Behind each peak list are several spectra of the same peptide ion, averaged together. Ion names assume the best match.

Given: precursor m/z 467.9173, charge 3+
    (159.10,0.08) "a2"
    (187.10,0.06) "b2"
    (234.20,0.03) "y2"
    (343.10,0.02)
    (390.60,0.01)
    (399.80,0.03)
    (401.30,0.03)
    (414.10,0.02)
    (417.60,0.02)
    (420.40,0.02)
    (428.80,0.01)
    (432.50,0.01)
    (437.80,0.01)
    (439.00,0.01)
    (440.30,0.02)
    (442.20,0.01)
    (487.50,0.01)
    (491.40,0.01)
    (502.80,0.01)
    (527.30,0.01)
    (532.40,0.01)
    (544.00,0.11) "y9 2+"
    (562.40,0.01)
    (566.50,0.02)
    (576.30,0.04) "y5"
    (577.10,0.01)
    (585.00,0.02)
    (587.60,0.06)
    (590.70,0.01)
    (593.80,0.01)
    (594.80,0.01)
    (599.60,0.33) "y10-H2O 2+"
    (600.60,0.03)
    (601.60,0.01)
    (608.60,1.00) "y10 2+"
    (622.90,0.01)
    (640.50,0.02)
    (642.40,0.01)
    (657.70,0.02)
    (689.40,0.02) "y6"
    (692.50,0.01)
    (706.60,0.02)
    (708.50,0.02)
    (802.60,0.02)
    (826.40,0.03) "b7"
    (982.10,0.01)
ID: SVEFHLILNDSK - 99%
PTMs: none | Formula: C63H100N16O20 | Theoretical neutral mass: 1400.7300 Da | From protein: AP-1 complex subunit gamma-1 (apl4, Q9UU81) | Residues: 598-609 | Organism: Schizosaccharomyces pombe | Order not shown by the fragments: S1-V2, F4-L6, L8-D10, S11-K12

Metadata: Material from Schizosaccharomyces pombe was analysed. The method of fragmentation was CID. Low-resolution MS/MS; allow 0.5 m/z on fragment masses.